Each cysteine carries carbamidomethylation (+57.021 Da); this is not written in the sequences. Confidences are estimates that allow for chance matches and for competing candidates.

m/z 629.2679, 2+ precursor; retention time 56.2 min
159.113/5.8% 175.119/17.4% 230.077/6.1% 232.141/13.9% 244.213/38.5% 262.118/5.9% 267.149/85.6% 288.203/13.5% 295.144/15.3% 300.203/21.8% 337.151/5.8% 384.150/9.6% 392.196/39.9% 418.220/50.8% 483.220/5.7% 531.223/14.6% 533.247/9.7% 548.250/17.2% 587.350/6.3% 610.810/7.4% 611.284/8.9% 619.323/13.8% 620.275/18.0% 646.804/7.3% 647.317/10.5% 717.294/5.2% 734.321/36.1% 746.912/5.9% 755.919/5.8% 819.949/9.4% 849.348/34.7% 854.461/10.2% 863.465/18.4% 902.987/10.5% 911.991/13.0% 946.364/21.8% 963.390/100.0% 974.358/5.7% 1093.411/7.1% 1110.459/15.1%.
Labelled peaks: 175.119 [y1], 232.141 [y2], 418.220 [y3], 533.247 [y4], 620.275 [y5], 734.321 [y6], 849.348 [y7], 963.390 [y8], 1110.459 [y9], 295.144 [b2], 717.294 [y6-NH3], 946.364 [y8-NH3], 267.149 [a2], 230.077 [ND internal], 262.118 [FN internal]
Best candidate: FFNDNSDWGR
Estimated confidence: secure, 99%
Chemical formula: C56H72N16O18; Bonds covered: 9 of 9; From protein: TNase-like domain-containing protein (EHI_005150, C4M0A8); Protein positions: 821-830; Taxon: Entamoeba histolytica; Observed mass: 1256.521 Da

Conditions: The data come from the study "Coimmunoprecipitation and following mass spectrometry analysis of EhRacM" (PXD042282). Sample species: Entamoeba histolytica HM-1:IMSS. The study asks which proteins bind the Rho small GTPase EhRacM, a negative regulator of macropinocytosis in Entamoeba histolytica. HA-tagged EhRacM and an empty HA vector (mock) were expressed in trophozoites, crosslinked, and immunoprecipitated with anti-HA. Three independent co-IP pairs were analysed by shotgun proteomics. Experimental condition: strain: HM-1:IMSS; material: trophozoites; genotype: empty vector (pEhEx-HA mock); treatment: DSP crosslinking; medium: BIS medium; extract: anti-HA co-immunoprecipitation eluate. Peptides were generated by digestion with trypsin. Mass spectrometer: Orbitrap Fusion Lumos.